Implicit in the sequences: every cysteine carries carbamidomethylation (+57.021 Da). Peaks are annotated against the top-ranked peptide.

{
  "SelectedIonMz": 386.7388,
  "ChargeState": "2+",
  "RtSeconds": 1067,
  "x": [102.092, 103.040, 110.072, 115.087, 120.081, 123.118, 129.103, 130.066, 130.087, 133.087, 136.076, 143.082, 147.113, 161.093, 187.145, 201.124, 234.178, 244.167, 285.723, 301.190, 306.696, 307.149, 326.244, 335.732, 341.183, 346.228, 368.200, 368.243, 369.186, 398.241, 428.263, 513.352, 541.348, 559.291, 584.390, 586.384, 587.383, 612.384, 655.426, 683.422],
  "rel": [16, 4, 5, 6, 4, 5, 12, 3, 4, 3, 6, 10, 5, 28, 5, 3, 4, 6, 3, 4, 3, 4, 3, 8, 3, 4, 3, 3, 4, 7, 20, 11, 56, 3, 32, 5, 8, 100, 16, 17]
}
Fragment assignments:
y2 +AA 161.093
b4 428.263
b5 +L 541.348
b6 +A 612.384
b6²⁺ 306.696
b7 +A 683.422
y2-H2O 143.082
a5 513.352
a6 584.390
a7 655.426
SL internal 201.124
ID: RSLALAAA
Confidence: 95%
Calculated mass: 771.4603 Da; Intensity explained: 67%; Backbone bonds with an ion: 4 of 7; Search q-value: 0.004; Species: Mus musculus; Neutral mass: 771.463 Da; Cleavage: one end was not made by the enzyme; Order taken from the database: R1-A4

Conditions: The sample is from Mus musculus. Sample conditions: material: sperm; extract: acid-extracted protein, gel band of protamine 1 and 2. The enzyme used for digestion was trypsin. What were the spectra measured on? Q Exactive.